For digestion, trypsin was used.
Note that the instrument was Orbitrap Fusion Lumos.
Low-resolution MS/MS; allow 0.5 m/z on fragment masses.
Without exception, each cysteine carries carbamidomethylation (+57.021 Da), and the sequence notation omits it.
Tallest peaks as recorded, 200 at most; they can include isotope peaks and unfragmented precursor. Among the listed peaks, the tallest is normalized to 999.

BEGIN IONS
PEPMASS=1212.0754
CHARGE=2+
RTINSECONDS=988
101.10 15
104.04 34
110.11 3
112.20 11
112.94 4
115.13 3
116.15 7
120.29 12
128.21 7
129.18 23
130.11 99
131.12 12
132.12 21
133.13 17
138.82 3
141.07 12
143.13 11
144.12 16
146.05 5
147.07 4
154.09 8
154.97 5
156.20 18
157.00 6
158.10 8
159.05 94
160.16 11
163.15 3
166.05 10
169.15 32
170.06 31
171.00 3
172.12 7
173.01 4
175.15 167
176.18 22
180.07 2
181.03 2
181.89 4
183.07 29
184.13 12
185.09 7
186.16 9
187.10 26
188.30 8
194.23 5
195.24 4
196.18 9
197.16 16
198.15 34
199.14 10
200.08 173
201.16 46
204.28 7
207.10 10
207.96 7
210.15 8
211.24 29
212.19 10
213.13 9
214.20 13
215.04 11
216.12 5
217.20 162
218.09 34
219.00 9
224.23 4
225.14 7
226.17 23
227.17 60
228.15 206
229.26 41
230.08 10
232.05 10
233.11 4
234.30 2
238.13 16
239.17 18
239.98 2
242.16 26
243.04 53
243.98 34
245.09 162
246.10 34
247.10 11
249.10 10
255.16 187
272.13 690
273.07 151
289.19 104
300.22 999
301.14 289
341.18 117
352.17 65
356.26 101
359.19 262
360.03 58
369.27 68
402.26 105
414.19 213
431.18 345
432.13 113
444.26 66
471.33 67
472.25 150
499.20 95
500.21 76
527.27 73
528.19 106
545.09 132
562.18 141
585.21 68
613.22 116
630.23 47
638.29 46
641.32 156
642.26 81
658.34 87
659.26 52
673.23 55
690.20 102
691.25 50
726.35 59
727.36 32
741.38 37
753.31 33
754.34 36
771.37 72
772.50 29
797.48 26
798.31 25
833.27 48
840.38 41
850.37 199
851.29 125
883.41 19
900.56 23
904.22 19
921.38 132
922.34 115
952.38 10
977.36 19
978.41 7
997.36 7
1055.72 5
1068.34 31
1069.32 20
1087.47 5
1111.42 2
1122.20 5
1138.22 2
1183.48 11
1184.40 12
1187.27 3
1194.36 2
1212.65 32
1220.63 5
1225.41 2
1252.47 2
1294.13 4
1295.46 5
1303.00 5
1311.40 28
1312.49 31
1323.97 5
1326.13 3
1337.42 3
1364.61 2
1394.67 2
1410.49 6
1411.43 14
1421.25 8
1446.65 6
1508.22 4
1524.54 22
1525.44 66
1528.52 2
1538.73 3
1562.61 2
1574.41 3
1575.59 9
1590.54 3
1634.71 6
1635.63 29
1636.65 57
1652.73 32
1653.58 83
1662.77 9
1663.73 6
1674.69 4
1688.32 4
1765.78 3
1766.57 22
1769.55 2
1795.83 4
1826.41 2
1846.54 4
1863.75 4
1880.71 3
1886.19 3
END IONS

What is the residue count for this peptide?
19 amino acid residues.

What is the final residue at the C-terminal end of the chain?
Arginine, symbol R.

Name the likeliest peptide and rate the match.
WLMINIQNVQDFACQCLNR
Posterior probability: 99%
Also possible: nothing close

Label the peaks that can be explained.
175.15 y1
289.19 y2
402.26 y3
562.18 y4
690.20 y5
850.37 y6
921.38 y7
1068.34 y8
1311.40 y10
1524.54 y12
1652.73 y13
300.22 b2
431.18 b3
658.34 b5
771.37 b6
673.23 y5-NH3
833.27 y6-NH3
1635.63 y13-NH3
414.19 b3-NH3
527.27 b4-NH3
641.32 b5-NH3
753.31 b6-H2O
754.34 b6-NH3
272.13 a2
630.23 a5
104.04 Imm-M
432.13 b3 13C
642.26 b5-NH3 13C
691.25 y5 13C
772.50 b6 13C
851.29 y6 13C
1069.32 y8 13C

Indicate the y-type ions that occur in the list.
y1, y2, y3, y4, y5, y6, y7, y8, y10, y12 and y13.

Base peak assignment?
You are looking at b2 at m/z 300.22, which corresponds to the first 2 residues (WL), charge 1+.

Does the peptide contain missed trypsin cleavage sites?
Zero.